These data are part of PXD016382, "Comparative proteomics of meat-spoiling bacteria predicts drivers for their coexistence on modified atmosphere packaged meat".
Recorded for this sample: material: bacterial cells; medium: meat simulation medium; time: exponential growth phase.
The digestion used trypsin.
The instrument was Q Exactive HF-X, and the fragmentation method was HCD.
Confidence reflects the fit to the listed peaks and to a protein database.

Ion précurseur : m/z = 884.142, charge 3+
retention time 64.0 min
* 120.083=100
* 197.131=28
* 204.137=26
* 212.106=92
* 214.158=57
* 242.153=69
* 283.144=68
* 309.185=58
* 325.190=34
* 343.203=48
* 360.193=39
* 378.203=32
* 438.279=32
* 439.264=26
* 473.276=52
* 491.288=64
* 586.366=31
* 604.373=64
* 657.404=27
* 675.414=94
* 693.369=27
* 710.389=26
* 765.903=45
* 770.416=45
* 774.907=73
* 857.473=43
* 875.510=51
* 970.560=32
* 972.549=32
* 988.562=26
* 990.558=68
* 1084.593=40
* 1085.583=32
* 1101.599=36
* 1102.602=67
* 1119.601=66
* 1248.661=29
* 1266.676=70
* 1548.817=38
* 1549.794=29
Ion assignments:
* 204.137 = y2 +GK
* 378.203 = y4 +SS
* 491.288 = y5 +L
* 604.373 = y6 +L
* 675.414 = y7 +A
* 990.558 = y10 +DSL
* 1119.601 = y11 +E
* 1266.676 = y12 +F
* 1548.817 = y15 +PNA
* 774.907 = y15²⁺
* 242.153 = b2 +QL
* 343.203 = b3 +T
* 988.562 = b9
* 1102.602 = b10 +N
* 360.193 = y4-H2O
* 473.276 = y5-H2O
* 586.366 = y6-H2O
* 657.404 = y7-H2O
* 972.549 = y10-H2O
* 1101.599 = y11-H2O
* 1248.661 = y12-H2O
* 765.903 = y15-H2O²⁺
* 325.190 = b3-H2O
* 438.279 = b4-H2O
* 439.264 = b4-NH3
* 710.389 = b7-H2O
* 1084.593 = b10-H2O
* 1085.583 = b10-NH3
* 214.158 = a2
* 212.106 = int. NP
* 283.144 = int. PNA
* 120.083 = imm. F
Putative peptide: QLTIQGSFINPNAFEDSLALLSSGK
Assignment confidence: 99%
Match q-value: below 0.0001 | From protein: Zinc-dependent alcohol dehydrogenase family protein (KII88_01880, A0AB35FY11) | Residues: 275-299 | Measured neutral mass: 2649.404 Da | Residues the ladder does not order: Q1-L2, I4-I9, P11-A13, D16-L18, G24-K25